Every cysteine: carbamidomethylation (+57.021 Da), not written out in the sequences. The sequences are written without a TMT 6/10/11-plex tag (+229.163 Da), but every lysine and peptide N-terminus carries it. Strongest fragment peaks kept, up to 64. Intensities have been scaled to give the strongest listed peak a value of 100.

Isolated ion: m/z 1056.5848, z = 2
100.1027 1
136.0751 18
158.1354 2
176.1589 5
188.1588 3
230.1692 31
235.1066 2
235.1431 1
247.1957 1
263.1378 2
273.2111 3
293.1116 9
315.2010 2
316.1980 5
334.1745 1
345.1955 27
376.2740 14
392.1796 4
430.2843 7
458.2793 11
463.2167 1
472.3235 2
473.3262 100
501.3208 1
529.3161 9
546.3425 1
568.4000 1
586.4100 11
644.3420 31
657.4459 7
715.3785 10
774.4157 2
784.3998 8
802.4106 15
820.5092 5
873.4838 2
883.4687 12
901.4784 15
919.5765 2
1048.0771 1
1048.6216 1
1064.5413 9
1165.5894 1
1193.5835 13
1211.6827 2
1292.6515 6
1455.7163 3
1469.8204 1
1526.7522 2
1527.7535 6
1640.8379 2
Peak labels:
- 376.27: y1
- 473.33: y2
- 586.41: y3
- 657.45: y4
- 820.51: y5
- 919.58: y6
- 1048.62: y7
- 1211.68: y8
- 345.20: b1
- 458.28: b2
- 529.32: b3
- 644.34: b4
- 715.38: b5
- 802.41: b6
- 901.48: b7
- 1064.54: b8
- 1193.58: b9
- 1292.65: b10
- 1455.72: b11
- 1526.75: b12
- 568.40: y3-H2O
- 784.40: b6-H2O
- 883.47: b7-H2O
- 430.28: a2
- 501.32: a3
- 774.42: a6
- 873.48: a7
- 1165.59: a9
- 235.11: internal YA
- 235.14: internal VY-CO
- 263.14: internal VY
- 293.11: internal YE
- 334.17: internal VYA
- 392.18: internal VYE
- 463.22: internal EVYA
- 136.08: imm Y
- 230.17: whole tag
Peptide: DIADASVYEVYALPK
Assignment confidence: very strong
Molecular formula: C92[13C]8H156N18[15N]2O29; Error: -0.3 ppm; Bond coverage: 14 of 14; Protein match: 40S ribosomal protein S26 (NEMVEDRAFT_v1g177484, A7RG86); Position in protein: 52-66; Taxon: Nematostella vectensis; Measured neutral mass: 2111.155 Da; Stretches of unproven order: none

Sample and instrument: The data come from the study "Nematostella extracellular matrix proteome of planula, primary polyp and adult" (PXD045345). The sample comes from Nematostella vectensis. The sample: material: decellularized mesoglea (extracellular matrix). Protein digestion was performed with trypsin. The spectra were recorded on Q Exactive.